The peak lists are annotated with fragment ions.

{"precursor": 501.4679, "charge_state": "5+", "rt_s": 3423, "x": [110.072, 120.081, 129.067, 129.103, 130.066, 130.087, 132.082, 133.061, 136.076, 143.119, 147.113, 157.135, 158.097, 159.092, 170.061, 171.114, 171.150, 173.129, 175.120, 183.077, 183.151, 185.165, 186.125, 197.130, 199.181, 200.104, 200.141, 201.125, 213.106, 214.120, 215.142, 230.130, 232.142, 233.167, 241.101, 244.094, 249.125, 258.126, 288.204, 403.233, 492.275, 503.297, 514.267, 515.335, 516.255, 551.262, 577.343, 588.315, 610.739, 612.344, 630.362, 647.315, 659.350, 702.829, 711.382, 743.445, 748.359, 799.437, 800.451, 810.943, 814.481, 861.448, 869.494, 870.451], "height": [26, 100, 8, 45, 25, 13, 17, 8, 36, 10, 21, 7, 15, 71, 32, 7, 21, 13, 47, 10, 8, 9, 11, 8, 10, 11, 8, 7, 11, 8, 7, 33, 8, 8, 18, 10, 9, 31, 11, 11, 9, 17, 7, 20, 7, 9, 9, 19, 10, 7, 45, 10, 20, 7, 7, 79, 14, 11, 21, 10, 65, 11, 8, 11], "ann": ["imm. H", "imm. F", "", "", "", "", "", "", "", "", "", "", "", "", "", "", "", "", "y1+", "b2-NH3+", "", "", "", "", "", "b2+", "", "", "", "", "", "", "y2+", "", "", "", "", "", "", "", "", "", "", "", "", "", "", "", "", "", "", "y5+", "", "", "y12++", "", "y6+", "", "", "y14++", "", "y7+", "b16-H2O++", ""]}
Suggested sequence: AQEELVNVAKEFGVKLTMFHGR [good]
PTMs: none | Calculated monoisotopic mass: 2502.3053 Da | Intensity explained: 22% | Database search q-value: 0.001 | Neutral mass: 2502.303 Da

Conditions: The proteins underwent trypsin digestion. MS/MS fragmentation: HCD.